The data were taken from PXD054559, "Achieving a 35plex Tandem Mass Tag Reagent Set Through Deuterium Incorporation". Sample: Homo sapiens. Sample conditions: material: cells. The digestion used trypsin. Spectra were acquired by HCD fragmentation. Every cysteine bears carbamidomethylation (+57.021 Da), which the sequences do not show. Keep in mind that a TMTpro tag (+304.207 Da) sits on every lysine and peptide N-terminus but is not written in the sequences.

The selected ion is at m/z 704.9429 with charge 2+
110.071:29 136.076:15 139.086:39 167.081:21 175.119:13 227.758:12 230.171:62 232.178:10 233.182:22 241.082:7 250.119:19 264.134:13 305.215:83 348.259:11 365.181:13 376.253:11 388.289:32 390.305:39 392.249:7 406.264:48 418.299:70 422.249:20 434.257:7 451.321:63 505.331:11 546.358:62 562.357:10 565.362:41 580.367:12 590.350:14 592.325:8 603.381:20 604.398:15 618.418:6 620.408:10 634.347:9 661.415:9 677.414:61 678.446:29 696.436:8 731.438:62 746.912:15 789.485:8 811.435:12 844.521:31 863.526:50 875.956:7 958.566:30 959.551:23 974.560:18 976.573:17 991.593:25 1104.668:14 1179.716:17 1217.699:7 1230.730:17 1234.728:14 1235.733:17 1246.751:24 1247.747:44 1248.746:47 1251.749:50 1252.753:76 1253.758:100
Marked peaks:
ion	m/z
y1	451.32
y2	565.36
y3	678.45
y5	863.53
y6	991.59
b1	418.30
b2	546.36
b3	603.38
b4	731.44
b5	844.52
b6	958.57
y3-NH3	661.42
y4-NH3	789.49
y6-NH3	974.56
a1	390.31
p-NH3^2+	696.44
tag ion	305.22
First choice: LQGQLNK [high]
Modifications: only the fixed ones; Elemental formula: C50[13C]14H111N13[15N]4O17; Intensity explained: 38%; Observed mass: 1407.871 Da; Order not shown by the fragments: none